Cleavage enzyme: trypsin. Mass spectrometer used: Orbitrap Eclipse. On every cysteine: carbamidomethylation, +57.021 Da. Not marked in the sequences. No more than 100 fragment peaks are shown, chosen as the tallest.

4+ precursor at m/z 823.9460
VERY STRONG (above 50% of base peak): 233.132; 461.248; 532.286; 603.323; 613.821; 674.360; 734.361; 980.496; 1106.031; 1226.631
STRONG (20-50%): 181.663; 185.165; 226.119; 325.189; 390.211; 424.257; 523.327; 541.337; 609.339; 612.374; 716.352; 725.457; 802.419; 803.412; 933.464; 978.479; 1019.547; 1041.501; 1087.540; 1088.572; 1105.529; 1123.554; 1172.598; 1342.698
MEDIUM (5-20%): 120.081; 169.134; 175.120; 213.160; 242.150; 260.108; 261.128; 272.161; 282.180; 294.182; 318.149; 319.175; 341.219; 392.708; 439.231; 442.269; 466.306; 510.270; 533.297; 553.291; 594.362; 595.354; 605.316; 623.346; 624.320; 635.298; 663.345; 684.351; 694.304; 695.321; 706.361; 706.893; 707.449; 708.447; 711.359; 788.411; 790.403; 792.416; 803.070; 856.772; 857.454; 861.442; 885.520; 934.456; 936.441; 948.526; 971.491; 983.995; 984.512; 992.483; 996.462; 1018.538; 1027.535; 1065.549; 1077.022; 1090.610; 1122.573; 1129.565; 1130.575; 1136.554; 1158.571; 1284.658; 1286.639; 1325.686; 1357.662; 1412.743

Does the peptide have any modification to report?
No, there is none to report.

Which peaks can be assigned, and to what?
- 1226.631: y13
- 603.323: y7
- 980.496: y20 2+
- 532.286: y6
- 613.821: y13 2+
- 674.360: y8
- 461.248: y5
- 226.119: internal PQ
- 802.419: y9
- 390.211: y4
- 325.189: internal PQV
- 725.457: b7
- 609.339: internal PQVNAV
- 933.464: y10
- 612.374: b6
- 185.165: a2
- 523.327: b5-H2O
- 424.257: b4-H2O
- 541.337: b5
- 439.231: internal PQVN
- 594.362: b6-H2O
- 341.219: b3
- 392.708: y9-H2O 2+
- 1027.535: y31 3+
- 294.182: internal VPP
- 1122.573: y23 2+
- 510.270: internal PQVNA
- 242.150: internal LQ
- 175.120: y1
- 1412.743: y15
- 260.108: internal MQ
- 595.354: b6-NH3
- 319.175: y3
- 1065.549: y22 2+
- 971.491: y20-H2O 2+
- 1284.658: y26 2+
- 272.161: internal TVA
- 624.320: internal PPVMQA
- 1325.686: y14
- 282.180: internal ALP
- 707.449: b7-H2O
- 856.772: y26 3+
- 213.160: b2
- 442.269: b4
- 605.316: y13-NH3 2+

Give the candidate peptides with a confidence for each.
VLQTVALPQVNAVPQQGHSVPPVMQAAAAASGR [firm, 99%]
Probable co-eluting peptide: M[+15.9949]IGAPIFHVNGDDPEACVWVAR/3 at m/z 824.06, with b2 261.128, b3 318.149, y6 790.403, y7 861.442, y9 1087.540